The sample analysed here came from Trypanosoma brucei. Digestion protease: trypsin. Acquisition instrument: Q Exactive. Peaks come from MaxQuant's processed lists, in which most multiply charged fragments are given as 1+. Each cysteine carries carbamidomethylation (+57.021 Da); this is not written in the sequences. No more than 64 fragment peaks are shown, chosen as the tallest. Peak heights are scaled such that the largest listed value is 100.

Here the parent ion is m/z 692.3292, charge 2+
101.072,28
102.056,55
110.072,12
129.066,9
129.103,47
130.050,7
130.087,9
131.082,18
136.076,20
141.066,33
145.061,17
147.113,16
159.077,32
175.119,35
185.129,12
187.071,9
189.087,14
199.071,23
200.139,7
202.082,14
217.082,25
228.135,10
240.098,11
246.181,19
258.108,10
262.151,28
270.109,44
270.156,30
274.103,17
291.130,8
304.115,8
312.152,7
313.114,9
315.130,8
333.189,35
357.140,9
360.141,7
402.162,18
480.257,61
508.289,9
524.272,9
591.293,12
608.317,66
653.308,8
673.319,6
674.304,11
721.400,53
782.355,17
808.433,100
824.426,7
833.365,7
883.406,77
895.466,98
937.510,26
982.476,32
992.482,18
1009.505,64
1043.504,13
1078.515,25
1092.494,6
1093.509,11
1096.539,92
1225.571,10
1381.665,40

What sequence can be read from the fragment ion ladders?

With m/z 692.3292 and charge 2+, the precursor has a neutral mass of 1382.644 Da.

y series, C-terminal end first, starting from the mass of water plus a proton (19.018):
y1 175.119: +156.101 = R
y2 262.151: +87.032 = S
y3 333.189: +71.038 = A
y4 480.257: +147.068 = F
y5 608.317: +128.060 = Q
y6 721.400: +113.083 = L/I
y7 808.433: +87.033 = S
y8 895.466: +87.033 = S
y9 1009.505: +114.039 = N
y10 1096.539: +87.034 = S
MH+ minus the last y ion: 287.11 = possibly T + W

That gives (287.11 Da)SNSSLQFASR; these steps do not settle the rest. L stands for leucine or isoleucine, which have the same mass.

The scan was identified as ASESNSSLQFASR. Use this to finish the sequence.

287.11 Da is ASE, whose residues add up to 287.112.
Whole peptide: calculated 1382.643 Da, measured 1382.644.

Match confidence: secure
Fragment matches: Q immonium at 101.072, E immonium at 102.056, a2 at 131.082, b2-H2O at 141.066, b2 at 159.077, y1 at 175.119, internal SE-CO at 189.087, internal SE-H2O at 199.071, internal SN at 202.082, internal SE at 217.082, y2 at 262.151, b3-H2O at 270.109, internal SES at 304.115, y3 at 333.189, b4-H2O at 357.140, y4 at 480.257, y5-NH3 at 591.293, y5 at 608.317, y6 at 721.400, y7 at 808.433, y8 at 895.466, y9-NH3 at 992.482, y9 at 1009.505, y10 at 1096.539